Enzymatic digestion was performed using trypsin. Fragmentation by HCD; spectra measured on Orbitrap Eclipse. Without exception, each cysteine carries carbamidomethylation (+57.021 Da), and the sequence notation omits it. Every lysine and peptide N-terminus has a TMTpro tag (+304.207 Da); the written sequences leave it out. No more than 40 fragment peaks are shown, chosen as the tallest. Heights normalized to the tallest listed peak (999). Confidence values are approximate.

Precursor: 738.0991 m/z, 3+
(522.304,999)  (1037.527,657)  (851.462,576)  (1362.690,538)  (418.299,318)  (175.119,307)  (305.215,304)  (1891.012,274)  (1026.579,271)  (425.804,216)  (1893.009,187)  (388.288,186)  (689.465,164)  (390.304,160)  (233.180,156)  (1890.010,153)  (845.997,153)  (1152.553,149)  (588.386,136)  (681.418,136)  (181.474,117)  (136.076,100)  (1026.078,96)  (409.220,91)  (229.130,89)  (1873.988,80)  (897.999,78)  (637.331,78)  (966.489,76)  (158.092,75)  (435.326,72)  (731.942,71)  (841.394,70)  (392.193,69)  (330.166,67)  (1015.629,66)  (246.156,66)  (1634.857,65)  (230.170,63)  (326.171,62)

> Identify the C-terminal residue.
The residue is arginine (R).

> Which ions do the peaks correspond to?
136.08 -> immonium Y; 158.09 -> y1-NH3; 175.12 -> y1; 229.13 -> y2-NH3; 246.16 -> y2; 305.22 -> tag ion; 326.17 -> PID internal; 330.17 -> DTI internal; 390.30 -> a1; 392.19 -> y3-NH3; 409.22 -> y3; 418.30 -> b1; 425.80 -> b2^2+; 522.30 -> y4; 588.39 -> b5^2+; 637.33 -> y5; 681.42 -> b7^2+; 731.94 -> b8^2+; 846.00 -> b10^2+; 851.46 -> y7; 898.00 -> y13^2+; 966.49 -> y8; 1037.53 -> y9; 1152.55 -> y10; 1362.69 -> y12

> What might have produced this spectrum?
LKPIDADTIDIYAR - very strong, 99%

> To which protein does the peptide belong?
Gamma-aminobutyric acid receptor subunit delta (Gabrd, P22933, Mus musculus), residues 416 to 429.

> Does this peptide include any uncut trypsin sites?
The peptide contains none.

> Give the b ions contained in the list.
b1, b2, b5, b7, b8 and b10.